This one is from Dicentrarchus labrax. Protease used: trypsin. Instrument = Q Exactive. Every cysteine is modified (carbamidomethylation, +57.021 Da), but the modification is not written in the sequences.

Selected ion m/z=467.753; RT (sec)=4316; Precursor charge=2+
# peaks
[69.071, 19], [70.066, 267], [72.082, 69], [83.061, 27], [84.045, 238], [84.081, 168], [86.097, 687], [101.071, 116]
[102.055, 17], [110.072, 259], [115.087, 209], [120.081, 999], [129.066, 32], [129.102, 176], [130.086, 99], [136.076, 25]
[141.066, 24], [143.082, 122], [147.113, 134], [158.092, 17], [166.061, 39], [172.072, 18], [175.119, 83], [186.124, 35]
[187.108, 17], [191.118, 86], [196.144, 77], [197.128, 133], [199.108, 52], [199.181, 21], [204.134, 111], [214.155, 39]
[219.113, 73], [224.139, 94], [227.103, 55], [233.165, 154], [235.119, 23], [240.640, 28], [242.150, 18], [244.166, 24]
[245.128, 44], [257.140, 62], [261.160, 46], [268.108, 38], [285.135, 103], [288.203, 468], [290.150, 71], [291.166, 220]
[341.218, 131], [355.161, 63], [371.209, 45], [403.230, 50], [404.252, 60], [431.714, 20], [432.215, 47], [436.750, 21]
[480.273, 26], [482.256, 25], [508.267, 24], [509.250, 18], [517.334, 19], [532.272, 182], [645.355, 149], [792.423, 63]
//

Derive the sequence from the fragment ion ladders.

With m/z 467.753 and charge 2+, the precursor has a neutral mass of 933.491 Da.

y ions read from the C-terminal end; the starting point is water plus a proton (19.018):
y1 175.119: +156.101 = R
y2 288.203: +113.084 = L/I
y 645.355: +357.152 = a stretch that the mass alone does not identify
y 792.423: +147.068 = F
From: last y ion; to: whole peptide (MH+); difference: 142.08 = maybe A + A

With a proton (1.007) as the starting point, the b ladder from the N-terminus reads:
b2 143.082: +142.075 = maybe A + A
b3 290.150: +147.068 = F
b4 403.230: +113.080 = L/I
b5 532.272: +129.042 = E
Taking water and the last b ion from MH+ leaves 384.22 = a stretch that the mass alone does not identify

Given the precursor mass, the b ion at 532.272 and the y ion at 288.203 break bonds that are 115.03 apart: D

That gives <142.075>FLEDLR; these steps do not settle the rest. Leu and Ile weigh the same, so both are written L.

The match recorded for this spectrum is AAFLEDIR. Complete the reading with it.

AA weighs 142.074, for the gap of 142.075.
Whole peptide: calculated 933.492 Da, measured 933.491.

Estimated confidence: 0.99
Fragment matches: Imm-E-18 (84.045); Imm-L/I (86.097); Imm-E (102.055); a2 (115.087); Imm-F (120.081); b2 (143.082); y1-17 (158.092); y1 (175.119); internal AF-28 (191.118); internal AF (219.113); internal FL-28 (233.165); internal FL (261.160); y2 (288.203); b3 (290.150); b4 (403.230); b5 (532.272); y5 (645.355); y6 (792.423)